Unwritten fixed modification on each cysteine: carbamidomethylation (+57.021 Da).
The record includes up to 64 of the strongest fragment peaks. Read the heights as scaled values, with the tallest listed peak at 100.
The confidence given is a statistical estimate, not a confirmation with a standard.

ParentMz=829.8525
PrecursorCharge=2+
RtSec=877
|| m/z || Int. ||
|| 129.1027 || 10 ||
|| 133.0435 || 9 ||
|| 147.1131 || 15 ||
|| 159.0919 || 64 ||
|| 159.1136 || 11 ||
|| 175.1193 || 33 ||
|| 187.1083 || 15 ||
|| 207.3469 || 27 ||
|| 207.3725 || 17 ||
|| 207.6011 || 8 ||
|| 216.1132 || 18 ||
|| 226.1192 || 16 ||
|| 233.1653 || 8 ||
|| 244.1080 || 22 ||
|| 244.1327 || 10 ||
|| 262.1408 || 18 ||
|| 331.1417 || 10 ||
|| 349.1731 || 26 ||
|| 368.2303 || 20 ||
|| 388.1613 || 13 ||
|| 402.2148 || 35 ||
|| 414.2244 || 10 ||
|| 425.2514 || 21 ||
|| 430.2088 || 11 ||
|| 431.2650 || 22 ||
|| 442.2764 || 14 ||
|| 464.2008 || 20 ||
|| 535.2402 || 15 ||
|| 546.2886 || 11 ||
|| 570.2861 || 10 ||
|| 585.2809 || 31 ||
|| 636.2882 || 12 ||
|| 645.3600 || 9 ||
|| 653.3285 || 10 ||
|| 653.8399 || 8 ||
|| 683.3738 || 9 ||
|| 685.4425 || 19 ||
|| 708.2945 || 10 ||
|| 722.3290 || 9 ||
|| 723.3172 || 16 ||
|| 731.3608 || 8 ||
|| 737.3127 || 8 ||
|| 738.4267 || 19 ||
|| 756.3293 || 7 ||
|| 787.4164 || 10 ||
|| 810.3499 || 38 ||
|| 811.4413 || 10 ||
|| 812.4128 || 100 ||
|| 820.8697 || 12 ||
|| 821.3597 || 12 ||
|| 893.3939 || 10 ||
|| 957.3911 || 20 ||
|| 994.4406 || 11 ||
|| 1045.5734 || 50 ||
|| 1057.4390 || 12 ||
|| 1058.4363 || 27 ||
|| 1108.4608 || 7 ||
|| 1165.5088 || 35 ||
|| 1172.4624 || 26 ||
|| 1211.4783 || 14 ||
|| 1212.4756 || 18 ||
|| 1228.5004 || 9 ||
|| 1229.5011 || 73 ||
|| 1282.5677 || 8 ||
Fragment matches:
129.1027: y1-H2O
147.1131: y1
159.0919: imm. W
159.1136: a2
187.1083: b2
226.1192: b3-H2O
244.1327: b3
262.1408: y2
331.1417: internal SGW
349.1731: y3
388.1613: internal SGWG
402.2148: a4
430.2088: b4
464.2008: y4
535.2402: y5
636.2882: y6
708.2945: y13²⁺
723.3172: y7
810.3499: y8
893.3939: y9-CH4SO
957.3911: y9
994.4406: y10-CH4SO
1058.4363: y10
1165.5088: y12-CH4SO
1211.4783: y12-H2O
1212.4756: y12-NH3
1229.5011: y12
Putative IDs:
1. VSGWGNTM[Oxidation]SSTADSN[Deamidated]K - 0.99
Modified residues: oxidation on M8 and deamidation on N15
Intensity explained: 47%
Measured neutral mass: 1657.690 Da
Order taken from the database: V1-S2, G5-N6

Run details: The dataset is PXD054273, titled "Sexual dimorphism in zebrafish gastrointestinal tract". Organism of origin: Danio rerio. Conditions of this sample: material: gastrointestinal tract. The peptides come from proteins digested with trypsin. Recorded with HCD fragmentation (instrument: Q Exactive HF).